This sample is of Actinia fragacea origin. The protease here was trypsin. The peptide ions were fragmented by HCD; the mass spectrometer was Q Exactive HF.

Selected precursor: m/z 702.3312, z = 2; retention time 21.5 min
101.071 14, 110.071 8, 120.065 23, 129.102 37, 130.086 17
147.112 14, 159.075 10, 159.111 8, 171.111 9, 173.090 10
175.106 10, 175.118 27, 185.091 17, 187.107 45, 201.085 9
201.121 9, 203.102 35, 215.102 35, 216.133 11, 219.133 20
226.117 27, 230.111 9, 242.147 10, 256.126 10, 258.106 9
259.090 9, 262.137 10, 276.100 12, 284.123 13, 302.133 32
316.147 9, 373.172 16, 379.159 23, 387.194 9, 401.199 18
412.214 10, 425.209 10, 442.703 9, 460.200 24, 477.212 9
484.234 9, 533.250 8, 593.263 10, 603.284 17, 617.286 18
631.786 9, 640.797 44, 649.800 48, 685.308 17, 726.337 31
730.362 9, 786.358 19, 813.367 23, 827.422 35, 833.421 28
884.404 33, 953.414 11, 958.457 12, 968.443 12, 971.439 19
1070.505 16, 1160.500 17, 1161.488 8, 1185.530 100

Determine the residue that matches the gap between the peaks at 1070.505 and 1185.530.
The two peaks differ by 115.025; this matches aspartate (D), residue mass 115.027.

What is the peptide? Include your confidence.
* SKDEPQGAASVDVT	very strong, 99%

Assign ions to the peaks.
101.071  immonium Q
120.065  y1
201.121  y2-H2O
216.133  b2
219.133  y2
230.111  internal AAS
284.123  internal SVD-H2O
302.133  internal SVD
316.147  y3-H2O
373.172  internal KDE
401.199  internal SVDV
425.209  internal PQGAA
442.703  b9++
460.200  b4
477.212  b10-H2O++
593.263  b12++
649.800  y13-H2O++
685.308  b6
813.367  b8
884.404  b9
953.414  b10-H2O
971.439  b10
1070.505  b11
1185.530  b12

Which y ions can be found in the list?
y1 and y2.

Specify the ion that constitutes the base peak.
Ion b12 is the peak at m/z 1185.530: the first 12 residues (SKDEPQGAASVD), charge 1+.